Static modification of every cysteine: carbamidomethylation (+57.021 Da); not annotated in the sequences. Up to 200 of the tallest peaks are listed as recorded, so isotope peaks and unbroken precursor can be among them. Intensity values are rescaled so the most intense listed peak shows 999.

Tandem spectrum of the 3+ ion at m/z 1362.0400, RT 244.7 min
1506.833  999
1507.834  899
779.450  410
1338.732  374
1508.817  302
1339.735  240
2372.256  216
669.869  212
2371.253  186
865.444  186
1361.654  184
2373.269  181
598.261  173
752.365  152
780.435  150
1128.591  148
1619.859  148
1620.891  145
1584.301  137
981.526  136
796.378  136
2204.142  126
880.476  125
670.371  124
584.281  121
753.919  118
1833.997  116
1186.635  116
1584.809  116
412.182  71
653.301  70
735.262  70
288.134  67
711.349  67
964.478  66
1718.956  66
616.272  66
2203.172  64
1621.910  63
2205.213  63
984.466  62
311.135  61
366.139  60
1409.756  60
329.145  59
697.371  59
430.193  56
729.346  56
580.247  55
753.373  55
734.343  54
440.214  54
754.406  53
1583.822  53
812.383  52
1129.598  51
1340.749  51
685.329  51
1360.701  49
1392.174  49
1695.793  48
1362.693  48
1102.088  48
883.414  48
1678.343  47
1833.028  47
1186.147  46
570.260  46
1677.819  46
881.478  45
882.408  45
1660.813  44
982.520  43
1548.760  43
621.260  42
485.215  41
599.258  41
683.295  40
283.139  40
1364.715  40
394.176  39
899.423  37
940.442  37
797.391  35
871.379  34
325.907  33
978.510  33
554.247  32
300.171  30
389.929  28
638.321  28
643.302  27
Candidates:
* EAQTWLTSPNLDN[Deamidated]ELPAPSWNVLPAPLFTTPGHLLDK: tentative
* EAQTWLTSPN[Deamidated]LDNELPAPSWNVLPAPLFTTPGHLLDK: speculative
* EAQTWLTSPNLDNELPAPSWNVLPAPLFTTPGHLLDK at M+1: speculative
Source protein: 2'-5'-oligoadenylate synthase 2 (OAS2, P29728)
Location: 314-350
Observed mass: 4083.098 Da
Interpreted peaks, taking the likeliest candidate: 1506.833 (y14), 1507.834 (y14 13C), 779.450 (y7), 1338.732 (y12), 1339.735 (y12 13C), 2372.256 (y22 13C), 669.869 (y12^2), 2371.253 (y22), 2373.269 (y22 13C2), 598.261 (b5-18), 1128.591 (y10), 1584.301 (y29^2), 981.526 (y9), 880.476 (y8), 670.371 (y12^2 13C), 584.281 (internal PSWNV), 753.919 (y14^2), 1584.809 (y29^2 13C), 412.182 (b4-18), 653.301 (internal PAPSWN), 288.134 (internal TW), 711.349 (b6-18), 1718.956 (y16), 616.272 (b5), 2203.172 (y20), 311.135 (b3-18), 1409.756 (y13), 329.145 (b3), 430.193 (b4), 729.346 (b6), 812.383 (b7-18), 1129.598 (y10 13C), 1340.749 (y12 13C2), 1695.793 (b15-18), 1102.088 (y20^2), 1678.343 (y31^2), 1833.028 (y17), 1186.147 (y22^2), 881.478 (y8 13C), 1364.715 (y25^2), 899.423 (b8-18), 300.171 (internal WL)

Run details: The biological source of the sample is Homo sapiens. Sample conditions: strain: OVISE; material: cultured cells; genotype: ARID1A mutant with tet-inducible wild-type ARID1A; treatment: doxycycline (ARID1A induction); dose: 1 µg/ml; time: 96 h; medium: RPMI 1640 with 10% fetal calf serum. The proteins underwent trypsin digestion. These are HCD spectra.